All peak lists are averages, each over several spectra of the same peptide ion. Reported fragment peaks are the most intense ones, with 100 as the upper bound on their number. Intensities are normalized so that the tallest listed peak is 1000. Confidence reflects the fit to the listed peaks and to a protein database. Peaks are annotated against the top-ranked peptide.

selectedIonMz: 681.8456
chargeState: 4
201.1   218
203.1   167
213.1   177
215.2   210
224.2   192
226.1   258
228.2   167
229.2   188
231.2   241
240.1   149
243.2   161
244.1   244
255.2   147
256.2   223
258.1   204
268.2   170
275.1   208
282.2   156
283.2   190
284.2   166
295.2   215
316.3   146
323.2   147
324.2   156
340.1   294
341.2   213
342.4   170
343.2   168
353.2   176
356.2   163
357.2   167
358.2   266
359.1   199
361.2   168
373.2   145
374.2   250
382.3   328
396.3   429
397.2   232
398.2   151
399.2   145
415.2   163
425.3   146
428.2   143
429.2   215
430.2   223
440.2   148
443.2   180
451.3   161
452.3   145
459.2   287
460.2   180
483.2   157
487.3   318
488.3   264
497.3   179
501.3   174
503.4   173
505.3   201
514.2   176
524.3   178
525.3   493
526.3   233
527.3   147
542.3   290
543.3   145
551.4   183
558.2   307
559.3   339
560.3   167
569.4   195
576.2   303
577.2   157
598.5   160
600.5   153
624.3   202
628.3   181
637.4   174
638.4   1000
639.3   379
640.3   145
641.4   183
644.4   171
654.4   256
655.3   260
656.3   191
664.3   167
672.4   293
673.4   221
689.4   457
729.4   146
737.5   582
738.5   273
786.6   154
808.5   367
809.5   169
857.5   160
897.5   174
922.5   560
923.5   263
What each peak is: y6 (638.4); y7 (737.5); y8 (808.5); y9 (922.5); b2 (244.1); b3 (358.2); b4 (505.3); b5 (576.2); b6 (689.4); b8 (857.5); y2-NH3 (201.1); y4-NH3 (373.2); b2-H2O (226.1); b3-H2O (340.1); b5-H2O (558.2); y6 M+1 (639.3); y7 M+1 (738.5); y8 M+1 (809.5); y9 M+1 (923.5)
Rank 1: ENNFALPAVNC(cam)VGTDSINAVL(+6)ETAAK
Probability: 90%
Other contenders: n/a
Elemental formula: C110[13C]6H188N32O41S; Calculated mass: 2723.3532 Da; Intensity explained: 29%; Organism: Escherichia coli; Order not fixed by the main ion series: E1-N2, P7-A8, V9-I17, L21-K26

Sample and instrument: The biological source of the sample is Escherichia coli. Precursors were fragmented using HCD. Fragment tolerance: 0.5 m/z.